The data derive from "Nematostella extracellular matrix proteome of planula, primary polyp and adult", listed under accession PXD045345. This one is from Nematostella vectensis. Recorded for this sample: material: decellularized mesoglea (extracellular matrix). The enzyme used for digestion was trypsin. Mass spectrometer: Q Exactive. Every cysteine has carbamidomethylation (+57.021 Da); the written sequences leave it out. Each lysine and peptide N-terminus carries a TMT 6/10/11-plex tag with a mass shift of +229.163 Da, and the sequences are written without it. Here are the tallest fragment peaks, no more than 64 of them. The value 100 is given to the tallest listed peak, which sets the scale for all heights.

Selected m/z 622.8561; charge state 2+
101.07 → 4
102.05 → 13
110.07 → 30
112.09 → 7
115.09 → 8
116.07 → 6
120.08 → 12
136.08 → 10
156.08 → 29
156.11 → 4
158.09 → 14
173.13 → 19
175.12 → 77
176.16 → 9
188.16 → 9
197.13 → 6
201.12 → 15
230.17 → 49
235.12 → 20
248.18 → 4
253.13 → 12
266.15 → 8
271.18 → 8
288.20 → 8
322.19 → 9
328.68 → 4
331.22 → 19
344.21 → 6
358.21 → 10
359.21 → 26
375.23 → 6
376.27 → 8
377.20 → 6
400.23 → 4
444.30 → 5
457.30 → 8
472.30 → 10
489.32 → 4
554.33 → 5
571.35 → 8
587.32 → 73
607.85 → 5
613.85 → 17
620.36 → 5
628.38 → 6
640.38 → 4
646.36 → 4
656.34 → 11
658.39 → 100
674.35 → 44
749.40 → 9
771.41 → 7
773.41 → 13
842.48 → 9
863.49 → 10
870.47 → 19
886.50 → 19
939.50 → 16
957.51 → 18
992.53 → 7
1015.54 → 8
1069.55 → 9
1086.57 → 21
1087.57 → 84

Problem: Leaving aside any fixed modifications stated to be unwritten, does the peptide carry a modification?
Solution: Negative.

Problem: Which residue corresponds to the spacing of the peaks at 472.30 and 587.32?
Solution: Subtraction gives 115.02, which matches the residue mass of aspartate (D) (115.03).

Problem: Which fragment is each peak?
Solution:
mz,ion
175.12,y1 +R
288.20,y2 +I
375.23,y3 +S
571.35,y5 +PV
658.39,y6 +S
773.41,y7 +D
886.50,y8 +L
359.21,b1 +E
472.30,b2 +L
587.32,b3 +D
674.35,b4 +S
771.41,b5 +P
870.47,b6 +V
957.51,b7 +S
158.09,y1-17
271.18,y2-17
358.21,y3-17
554.33,y5-17
640.38,y6-18
656.34,b4-18
939.50,b7-18
331.22,a1
444.30,a2
646.36,a4
842.48,a6
613.85,parent-18(2+)
173.13,internal SI-28
197.13,internal PV
201.12,internal SI
102.05,imm E
112.09,imm R-17
230.17,intact tag

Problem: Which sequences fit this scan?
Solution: ELDSPVSIR
Probability: 99%
Runners-up: -

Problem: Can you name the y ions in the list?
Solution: y1, y2, y3, y5, y6, y7 and y8.

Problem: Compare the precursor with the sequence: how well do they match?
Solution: theoretical_mz=622.8560; error=+0.1 ppm.

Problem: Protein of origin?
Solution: MOSC domain-containing protein (NEMVEDRAFT_v1g171688, A7SKU9), residues 205 to 213 (other genes whose proteins hold it: 1).

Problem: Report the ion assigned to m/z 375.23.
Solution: Ion y3 is the peak at m/z 375.23: the last 3 residues (SIR), charge 1+.